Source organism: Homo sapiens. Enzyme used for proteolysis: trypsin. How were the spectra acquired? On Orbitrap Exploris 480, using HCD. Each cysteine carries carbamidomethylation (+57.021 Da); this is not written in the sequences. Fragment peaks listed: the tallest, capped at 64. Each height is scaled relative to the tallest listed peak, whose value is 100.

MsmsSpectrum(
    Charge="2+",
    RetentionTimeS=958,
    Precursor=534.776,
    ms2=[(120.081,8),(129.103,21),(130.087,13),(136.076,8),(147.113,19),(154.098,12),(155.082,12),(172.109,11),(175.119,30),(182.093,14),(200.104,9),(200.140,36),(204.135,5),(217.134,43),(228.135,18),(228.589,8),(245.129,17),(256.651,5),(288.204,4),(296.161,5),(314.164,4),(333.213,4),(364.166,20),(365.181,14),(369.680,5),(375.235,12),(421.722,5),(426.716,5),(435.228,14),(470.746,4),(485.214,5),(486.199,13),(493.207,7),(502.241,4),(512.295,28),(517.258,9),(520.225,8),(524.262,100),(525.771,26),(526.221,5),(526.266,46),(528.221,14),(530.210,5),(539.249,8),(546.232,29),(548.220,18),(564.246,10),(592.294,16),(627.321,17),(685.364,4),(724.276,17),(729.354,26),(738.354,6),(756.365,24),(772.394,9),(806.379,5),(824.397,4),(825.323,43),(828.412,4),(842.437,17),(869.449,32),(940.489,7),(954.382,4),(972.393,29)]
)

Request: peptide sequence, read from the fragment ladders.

Taking the precursor at m/z 534.776 with its charge of 2+, we get a neutral mass of 1067.537 Da.

Reading from the C-terminal end, the y series starts at water plus a proton (19.018):
y1 175.119: +156.101 = R
y2 288.204: +113.085 = L/I
y3 375.235: +87.031 = S
y4 512.295: +137.060 = H
y5 627.321: +115.026 = D
y6 756.365: +129.044 = E
y7 869.449: +113.084 = L/I
y8 940.489: +71.040 = A
Remaining mass between the last y ion and MH+: 128.06 = Q

The sequence assigned to this spectrum is QALEDHSIR, and its computed mass is 1067.536 Da. The masses do not tell L from I, so that choice is not read from the ladders.

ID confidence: 99%
Labelled peaks: 175.12 [y1]; 288.20 [y2]; 375.24 [y3]; 512.30 [y4]; 256.65 [y4^2]; 627.32 [y5]; 314.16 [y5^2]; 756.37 [y6]; 869.45 [y7]; 435.23 [y7^2]; 940.49 [y8]; 470.75 [y8^2]; 200.10 [b2]; 738.35 [y6-18]; 369.68 [y6-18^2]; 426.72 [y7-17^2]; 182.09 [b2-18]; 296.16 [b3-17]; 539.25 [b5-18]; 172.11 [a2]; 525.77 [precursor-18^2]; 526.27 [precursor-17^2]